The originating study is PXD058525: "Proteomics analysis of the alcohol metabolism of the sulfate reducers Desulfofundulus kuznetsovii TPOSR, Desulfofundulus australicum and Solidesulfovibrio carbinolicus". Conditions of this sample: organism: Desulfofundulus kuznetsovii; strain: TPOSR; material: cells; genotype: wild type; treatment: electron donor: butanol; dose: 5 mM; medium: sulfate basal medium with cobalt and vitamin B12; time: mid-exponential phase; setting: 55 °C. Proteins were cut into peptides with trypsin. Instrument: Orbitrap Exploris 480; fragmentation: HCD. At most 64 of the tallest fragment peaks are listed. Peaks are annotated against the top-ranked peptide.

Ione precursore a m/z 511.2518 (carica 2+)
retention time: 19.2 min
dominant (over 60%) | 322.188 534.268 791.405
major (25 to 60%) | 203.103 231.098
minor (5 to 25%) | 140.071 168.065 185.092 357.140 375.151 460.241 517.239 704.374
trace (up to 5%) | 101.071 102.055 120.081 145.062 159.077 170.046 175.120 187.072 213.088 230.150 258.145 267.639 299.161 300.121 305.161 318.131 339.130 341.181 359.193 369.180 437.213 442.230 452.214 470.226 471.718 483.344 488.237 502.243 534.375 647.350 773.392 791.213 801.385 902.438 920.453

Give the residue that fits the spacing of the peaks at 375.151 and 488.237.
They sit 113.086 apart, and that matches leucine or isoleucine (L/I) (residue mass 113.084).

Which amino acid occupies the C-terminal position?
Arginine (R)

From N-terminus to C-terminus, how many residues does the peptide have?
9 residues in total.

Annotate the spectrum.
- 175.12: y1 +R
- 322.19: y2 +F
- 437.21: y3 +D
- 534.27: y4 +P
- 267.64: y4++
- 647.35: y5 +I
- 704.37: y6 +G
- 791.41: y7 +S
- 920.45: y8 +E
- 231.10: b2 +TE
- 318.13: b3 +S
- 375.15: b4 +G
- 488.24: b5 +I
- 305.16: y2-NH3
- 517.24: y4-NH3
- 773.39: y7-H2O
- 902.44: y8-H2O
- 452.21: y8-NH3++
- 213.09: b2-H2O
- 300.12: b3-H2O
- 357.14: b4-H2O
- 470.23: b5-H2O
- 203.10: a2
- 460.24: a5
- 502.24: precursor-H2O++
- 145.06: int SG
- 258.15: int SGI
- 102.06: E immonium
- 120.08: F immonium

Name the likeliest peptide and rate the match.
TESGIPDFR - 99%

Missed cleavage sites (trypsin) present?
Missed sites: 0.

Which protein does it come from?
protein acetyllysine N-acetyltransferase (SAMN02745218_01508, A0A1M4Z2Y2, Desulfofundulus australicus), residues 30 to 38 (not unique: other genes encoding it, 1).